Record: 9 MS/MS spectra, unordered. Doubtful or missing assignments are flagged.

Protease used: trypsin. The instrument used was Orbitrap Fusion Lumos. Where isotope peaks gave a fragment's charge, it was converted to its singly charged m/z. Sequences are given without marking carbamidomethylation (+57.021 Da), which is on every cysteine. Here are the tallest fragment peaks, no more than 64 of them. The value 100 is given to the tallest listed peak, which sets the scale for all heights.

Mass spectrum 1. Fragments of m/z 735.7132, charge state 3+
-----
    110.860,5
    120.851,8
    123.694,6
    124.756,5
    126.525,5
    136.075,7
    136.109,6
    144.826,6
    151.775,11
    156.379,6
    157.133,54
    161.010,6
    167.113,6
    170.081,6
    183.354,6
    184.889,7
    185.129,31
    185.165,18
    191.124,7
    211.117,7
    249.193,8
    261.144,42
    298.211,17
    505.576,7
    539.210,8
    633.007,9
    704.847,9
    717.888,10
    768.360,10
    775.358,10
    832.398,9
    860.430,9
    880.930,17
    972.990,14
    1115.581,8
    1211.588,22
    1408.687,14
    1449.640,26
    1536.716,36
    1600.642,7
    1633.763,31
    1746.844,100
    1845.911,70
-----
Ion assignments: y2 261.144; y10 1211.588; b2 185.129; b3 298.211; b14 1536.716; b15 1633.763; b16 1746.844; b17 1845.911; a2 157.133
Candidate peptides:
- AILVESGQPVEFDEPLVVIE, carrying a sodium ion in place of a proton (+21.982 Da) at an undetermined site - 0.40

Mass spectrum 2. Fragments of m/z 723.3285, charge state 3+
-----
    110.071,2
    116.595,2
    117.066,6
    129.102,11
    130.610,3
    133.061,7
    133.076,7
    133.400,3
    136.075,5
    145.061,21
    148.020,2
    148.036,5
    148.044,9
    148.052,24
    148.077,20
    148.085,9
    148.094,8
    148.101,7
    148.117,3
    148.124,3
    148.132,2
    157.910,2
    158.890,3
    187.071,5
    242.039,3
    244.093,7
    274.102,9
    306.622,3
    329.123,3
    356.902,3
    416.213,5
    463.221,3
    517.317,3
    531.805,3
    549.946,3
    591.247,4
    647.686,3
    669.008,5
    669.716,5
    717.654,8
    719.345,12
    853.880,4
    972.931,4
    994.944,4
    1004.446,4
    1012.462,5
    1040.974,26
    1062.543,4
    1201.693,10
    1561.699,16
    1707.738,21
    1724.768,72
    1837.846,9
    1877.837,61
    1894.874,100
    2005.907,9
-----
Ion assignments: y1 133.061; y13 1561.699; y14 1724.768; y15 1837.846; y16 1894.874; y17²⁺ 1012.462; y18²⁺ 1040.974; b2 145.061; b3 274.102; y2-NH3 244.093; y14-NH3 1707.738; y14-H2O²⁺ 853.880; y16-NH3 1877.837; y17-H2O 2005.907; a2 117.066; prec-NH3³⁺ 717.654; internal-GE 187.071; internal-EGLY 463.221; immonium Y 136.075
Candidate peptides:
- SGEGLYFIDKELSTLDTQN and a calcium ion in place of two protons (+37.947 Da), position not fixed by the fragments - 0.40

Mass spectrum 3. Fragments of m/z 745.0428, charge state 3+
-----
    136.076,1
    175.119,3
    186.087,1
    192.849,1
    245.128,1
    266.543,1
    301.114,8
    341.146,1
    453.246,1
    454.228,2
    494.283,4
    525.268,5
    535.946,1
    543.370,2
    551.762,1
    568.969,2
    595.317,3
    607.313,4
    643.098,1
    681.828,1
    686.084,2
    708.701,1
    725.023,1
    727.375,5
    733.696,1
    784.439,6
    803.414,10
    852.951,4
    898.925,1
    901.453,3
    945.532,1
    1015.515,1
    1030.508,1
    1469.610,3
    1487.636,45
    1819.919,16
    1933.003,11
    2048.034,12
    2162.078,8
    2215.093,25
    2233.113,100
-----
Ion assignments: y1 175.119; y4 543.370; y8²⁺ 494.283; y14²⁺ 803.414; y15²⁺ 852.951; y16 1819.919; y17 1933.003; y18 2048.034; y19 2162.078; b2 186.087; b3 301.114; y16-H2O²⁺ 901.453; y18-H2O²⁺ 1015.515; prec 2233.113
Candidate peptides:
- ANDIDVPAALIDSEIDVLRR and a calcium ion in place of two protons (+37.947 Da), position not fixed by the fragments - 0.40

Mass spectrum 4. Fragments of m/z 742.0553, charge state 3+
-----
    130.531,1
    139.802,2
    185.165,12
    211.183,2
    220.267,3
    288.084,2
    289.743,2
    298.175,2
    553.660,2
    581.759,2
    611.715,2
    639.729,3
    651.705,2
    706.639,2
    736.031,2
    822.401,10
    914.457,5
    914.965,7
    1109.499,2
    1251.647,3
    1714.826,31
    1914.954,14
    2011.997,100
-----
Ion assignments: y14²⁺ 822.401; y15 1714.826; y16²⁺ 914.457; y17 1914.954; y18 2011.997; a2 185.165; internal-IPS 298.175; y16²⁺ M+1 914.965
Candidate peptides:
- VIPSIAYTEPEVAWVGLTEK, carrying a sodium ion in place of a proton (+21.982 Da) at an undetermined site - 0.30

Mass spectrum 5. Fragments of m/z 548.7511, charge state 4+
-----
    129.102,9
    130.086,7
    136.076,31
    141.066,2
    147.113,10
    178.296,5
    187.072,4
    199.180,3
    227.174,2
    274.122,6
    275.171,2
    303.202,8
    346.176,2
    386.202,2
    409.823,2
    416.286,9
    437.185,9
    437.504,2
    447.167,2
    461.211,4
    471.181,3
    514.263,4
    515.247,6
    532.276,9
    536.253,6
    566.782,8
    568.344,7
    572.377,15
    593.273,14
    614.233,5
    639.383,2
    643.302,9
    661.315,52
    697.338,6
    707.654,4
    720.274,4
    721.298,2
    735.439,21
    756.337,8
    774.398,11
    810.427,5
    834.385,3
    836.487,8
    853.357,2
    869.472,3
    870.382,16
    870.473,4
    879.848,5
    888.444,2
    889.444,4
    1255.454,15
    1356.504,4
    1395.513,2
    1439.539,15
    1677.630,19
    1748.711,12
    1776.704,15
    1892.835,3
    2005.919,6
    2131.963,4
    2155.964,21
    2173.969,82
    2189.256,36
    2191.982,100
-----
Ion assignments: y1 147.113; y3 303.202; y4 416.286; y6 572.377; y7 735.439; y8 836.487; y16³⁺ 593.273; y17 1892.835; y18 2005.919; y19³⁺ 707.654; b2 187.072; b11 1255.454; b12 1356.504; b15 1677.630; b16 1776.704; y1-H2O 129.102; y1-NH3 130.086; b13-H2O 1439.539; b13-H2O²⁺ 720.274; b16-H2O²⁺ 879.848; a16 1748.711; prec 2191.982; immonium Y 136.076
Candidate peptides:
- ADIDYNTSEAHTTYGVIGVK + a calcium ion in place of two protons (+37.947 Da) (site open) - 0.90

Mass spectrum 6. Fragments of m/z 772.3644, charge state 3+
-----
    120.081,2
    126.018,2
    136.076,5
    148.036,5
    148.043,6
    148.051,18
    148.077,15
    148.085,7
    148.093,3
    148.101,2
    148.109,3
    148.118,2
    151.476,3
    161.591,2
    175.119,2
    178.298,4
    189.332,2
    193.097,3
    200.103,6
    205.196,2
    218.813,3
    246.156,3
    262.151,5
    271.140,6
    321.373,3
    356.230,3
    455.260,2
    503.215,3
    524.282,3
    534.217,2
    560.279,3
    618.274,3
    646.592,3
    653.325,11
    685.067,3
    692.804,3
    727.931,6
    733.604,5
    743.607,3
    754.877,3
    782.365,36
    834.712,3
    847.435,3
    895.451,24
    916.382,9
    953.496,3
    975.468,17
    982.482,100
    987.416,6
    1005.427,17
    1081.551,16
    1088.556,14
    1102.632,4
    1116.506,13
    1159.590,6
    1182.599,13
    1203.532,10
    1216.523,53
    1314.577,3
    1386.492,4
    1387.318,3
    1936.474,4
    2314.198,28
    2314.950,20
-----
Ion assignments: nothing assigned
Candidate peptides: not identified

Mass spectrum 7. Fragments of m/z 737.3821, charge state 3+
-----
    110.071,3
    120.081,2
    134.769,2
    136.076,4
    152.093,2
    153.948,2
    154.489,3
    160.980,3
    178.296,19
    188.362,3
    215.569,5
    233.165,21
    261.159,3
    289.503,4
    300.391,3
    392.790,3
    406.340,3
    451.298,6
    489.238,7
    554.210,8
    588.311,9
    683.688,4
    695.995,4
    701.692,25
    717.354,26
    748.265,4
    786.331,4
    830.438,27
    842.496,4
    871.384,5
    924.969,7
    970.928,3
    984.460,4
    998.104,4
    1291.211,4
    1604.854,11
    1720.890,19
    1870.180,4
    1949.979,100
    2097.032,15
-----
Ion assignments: y4 489.238; y5 588.311; y6 717.354; y7 830.438; y17²⁺ 924.969; y18 1949.979; y19 2097.032; b2 261.159; b8 871.384; b9 984.460; a2 233.165; immonium F 120.081
Candidate peptides:
- IFTEDGVSIPVTVIEVEANR + a sodium ion in place of a proton (+21.982 Da) (site open) - 0.40

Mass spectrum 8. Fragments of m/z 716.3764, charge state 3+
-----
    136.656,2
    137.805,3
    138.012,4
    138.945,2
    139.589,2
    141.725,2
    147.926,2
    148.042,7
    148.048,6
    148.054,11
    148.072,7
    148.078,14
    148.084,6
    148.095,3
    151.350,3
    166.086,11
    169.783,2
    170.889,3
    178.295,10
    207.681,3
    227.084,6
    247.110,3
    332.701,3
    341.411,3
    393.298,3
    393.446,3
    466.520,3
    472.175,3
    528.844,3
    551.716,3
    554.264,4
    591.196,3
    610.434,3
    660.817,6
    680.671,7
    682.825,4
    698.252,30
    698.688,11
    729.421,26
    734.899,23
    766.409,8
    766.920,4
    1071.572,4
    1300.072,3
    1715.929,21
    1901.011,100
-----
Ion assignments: nothing assigned
Candidate peptides: no confident match

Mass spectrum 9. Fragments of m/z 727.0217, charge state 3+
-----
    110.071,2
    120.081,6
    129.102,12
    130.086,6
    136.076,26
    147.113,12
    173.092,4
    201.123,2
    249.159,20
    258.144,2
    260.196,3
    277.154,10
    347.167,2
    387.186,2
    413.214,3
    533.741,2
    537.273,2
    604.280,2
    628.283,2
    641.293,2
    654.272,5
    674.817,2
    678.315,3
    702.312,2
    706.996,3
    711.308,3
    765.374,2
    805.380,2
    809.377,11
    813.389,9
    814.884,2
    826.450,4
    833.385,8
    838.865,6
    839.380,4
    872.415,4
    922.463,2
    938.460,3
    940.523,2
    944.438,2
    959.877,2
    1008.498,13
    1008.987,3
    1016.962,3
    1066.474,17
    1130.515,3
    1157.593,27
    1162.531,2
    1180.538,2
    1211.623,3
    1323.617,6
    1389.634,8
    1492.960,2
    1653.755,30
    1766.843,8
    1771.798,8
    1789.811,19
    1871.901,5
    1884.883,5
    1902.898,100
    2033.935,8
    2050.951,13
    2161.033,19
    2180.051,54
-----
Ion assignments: y1 147.113; y3 413.214; y14²⁺ 838.865; y15 1789.811; y16 1902.898; y17²⁺ 1008.498; b2 277.154; b14 1653.755; b15 1766.843; y1-H2O 129.102; y1-NH3 130.086; y2-H2O 258.144; y15-H2O 1771.798; y16-H2O 1884.883; a2 249.159; immonium H 110.071; immonium F 120.081; immonium Y 136.076
Candidate peptides:
- YLLLQQFSNPANPEIHEK and a calcium ion in place of two protons (+37.947 Da), position not fixed by the fragments - 0.40